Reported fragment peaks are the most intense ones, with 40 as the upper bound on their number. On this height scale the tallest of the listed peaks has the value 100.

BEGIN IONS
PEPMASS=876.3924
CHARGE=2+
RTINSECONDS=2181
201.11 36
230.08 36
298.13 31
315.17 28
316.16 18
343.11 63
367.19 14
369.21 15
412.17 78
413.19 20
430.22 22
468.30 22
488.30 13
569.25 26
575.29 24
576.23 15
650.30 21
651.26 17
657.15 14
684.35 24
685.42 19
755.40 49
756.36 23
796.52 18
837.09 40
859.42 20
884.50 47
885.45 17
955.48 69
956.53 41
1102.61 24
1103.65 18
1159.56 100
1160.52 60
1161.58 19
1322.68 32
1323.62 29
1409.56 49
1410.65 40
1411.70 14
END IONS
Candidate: (carb)-ADISYGFAEADTTYGK [85%]
PTMs: carbamylation on the N-terminus | Chemical formula: C77H110N18O29 | Explained intensity: 77% | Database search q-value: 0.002 | Order not fixed by the main ion series: A1-D2, Y14-K16
Interpreted peaks: y3 (367.19) | y4 (468.30) | y5 (569.25) | y6 (684.35) | y7 (755.40) | y8 (884.50) | y9 (955.48) | y10 (1102.61) | y11 (1159.56) | y12 (1322.68) | y13 (1409.56) | b2 (230.08) | b3 (343.11) | b4 (430.22) | b6 (650.30) | b4-18 (412.17) | b5-18 (575.29) | a3 (315.17) | b4-18 isotope (413.19) | y7 isotope (756.36) | y8 isotope (885.45) | y9 isotope (956.53) | y10 isotope (1103.65) | y11 isotope (1160.52) | y12 isotope (1323.62) | y13 isotope (1410.65)

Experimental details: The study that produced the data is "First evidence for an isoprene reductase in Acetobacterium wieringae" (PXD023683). Experimental condition: organism: enrichment culture (Acetobacterium wieringae and Comamonas sp.); material: cells; medium: H2/bicarbonate minimal medium; treatment: no isoprene; time: 10 days. The proteins were cleaved with trypsin. MS/MS on Orbitrap Fusion Lumos, fragmentation by HCD. The fragment scans are low resolution (about ±0.5 m/z).